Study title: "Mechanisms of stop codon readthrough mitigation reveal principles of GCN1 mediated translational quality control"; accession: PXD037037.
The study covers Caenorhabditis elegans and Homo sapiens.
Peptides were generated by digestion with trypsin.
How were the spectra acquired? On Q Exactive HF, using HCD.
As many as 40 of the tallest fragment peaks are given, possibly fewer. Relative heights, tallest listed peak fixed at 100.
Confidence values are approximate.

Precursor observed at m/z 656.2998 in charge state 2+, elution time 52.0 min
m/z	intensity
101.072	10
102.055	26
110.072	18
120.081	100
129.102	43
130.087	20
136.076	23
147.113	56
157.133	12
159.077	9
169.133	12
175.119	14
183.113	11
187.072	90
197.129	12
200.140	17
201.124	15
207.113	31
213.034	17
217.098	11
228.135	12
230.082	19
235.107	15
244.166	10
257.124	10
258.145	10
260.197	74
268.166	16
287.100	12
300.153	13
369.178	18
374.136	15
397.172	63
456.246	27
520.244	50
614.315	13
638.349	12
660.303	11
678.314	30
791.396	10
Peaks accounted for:
m/z 147.113: y1 +K
m/z 520.244: y4 +PM[Oxidation]E
m/z 678.314: y6 +GT
m/z 791.396: y7 +L
m/z 235.107: b2 +FS
m/z 129.102: y1-18
m/z 130.087: y1-17
m/z 258.145: y2-18
m/z 456.246: y4-64
m/z 614.315: y6-64
m/z 660.303: y6-18
m/z 217.098: b2-18
m/z 207.113: a2
m/z 287.100: internal DGN
m/z 374.136: internal PM[Oxidation]E
m/z 102.055: immonium E
m/z 120.081: immonium F
Putative peptide: FSDGNLGTPM[Oxidation]EK - moderate; FSDGNLGTP[Oxidation]MEK - very low
Protein match: SKN-1 Dependent Zygotic transcript (sdz-27, Q93932) | Neutral mass: 1310.585 Da